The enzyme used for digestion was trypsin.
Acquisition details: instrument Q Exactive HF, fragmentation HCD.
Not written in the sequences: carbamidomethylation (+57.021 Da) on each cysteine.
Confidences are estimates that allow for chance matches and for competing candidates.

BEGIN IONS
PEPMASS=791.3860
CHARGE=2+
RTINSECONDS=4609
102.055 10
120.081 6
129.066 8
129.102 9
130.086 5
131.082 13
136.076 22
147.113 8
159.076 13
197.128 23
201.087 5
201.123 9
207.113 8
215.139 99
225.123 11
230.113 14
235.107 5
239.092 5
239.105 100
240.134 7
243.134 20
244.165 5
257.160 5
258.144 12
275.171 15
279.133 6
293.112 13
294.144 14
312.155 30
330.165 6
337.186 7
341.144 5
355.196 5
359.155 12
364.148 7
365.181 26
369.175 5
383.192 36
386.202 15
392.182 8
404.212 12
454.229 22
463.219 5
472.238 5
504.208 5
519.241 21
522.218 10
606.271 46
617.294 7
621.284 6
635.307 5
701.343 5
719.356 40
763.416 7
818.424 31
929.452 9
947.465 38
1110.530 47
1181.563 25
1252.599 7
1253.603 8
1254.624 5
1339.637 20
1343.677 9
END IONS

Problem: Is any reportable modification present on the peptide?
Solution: Modifications to report: none.

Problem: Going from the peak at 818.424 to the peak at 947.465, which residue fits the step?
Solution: The residue matching the gap of 129.041 is glutamate (E), residue mass 129.043.

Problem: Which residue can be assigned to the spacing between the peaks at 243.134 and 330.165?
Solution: The interval measures 87.031 and matches serine (S), residue mass 87.032.

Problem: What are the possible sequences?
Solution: EISAAYEVLSDEQK [near certain, 99%]

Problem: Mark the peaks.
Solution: 102.055 a1 | 129.102 y1-H2O | 130.086 y1-NH3 | 131.082 internal SA-CO | 136.076 imm(Y) | 147.113 y1 | 159.076 internal SA | 201.123 internal IS | 207.113 internal AY-CO | 215.139 a2 | 225.123 b2-H2O | 230.113 internal SAA | 235.107 internal AY | 243.134 b2 | 257.160 y2-H2O | 258.144 y2-NH3 | 275.171 y2 | 293.112 internal YE | 312.155 b3-H2O | 330.165 b3 | 364.148 internal AYE | 383.192 b4-H2O | 386.202 y3-H2O | 392.182 internal YEV | 404.212 y3 | 454.229 b5-H2O | 463.219 internal AYEV | 472.238 b5 | 519.241 y4 | 606.271 y5 | 617.294 b6-H2O | 635.307 b6 | 701.343 y6-H2O | 719.356 y6 | 818.424 y7 | 929.452 y8-H2O | 947.465 y8 | 1110.530 y9 | 1181.563 y10 | 1252.599 y11 | 1253.603 y11 isotope | 1339.637 y12

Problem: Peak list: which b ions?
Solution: b2, b3, b5 and b6.

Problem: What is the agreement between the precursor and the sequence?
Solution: Compared with the calculated m/z (791.3858), the error amounts to +0.3 ppm.

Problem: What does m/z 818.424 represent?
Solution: The identity of the m/z 818.424 peak is y7: the last 7 residues (VLSDEQK), charge 1+.

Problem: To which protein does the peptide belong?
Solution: (thale cress) hypothetical protein (AT9943_LOCUS5972, A0A7G2E8T0, Arabidopsis thaliana), residues 123 to 136 (shared; other genes: 4).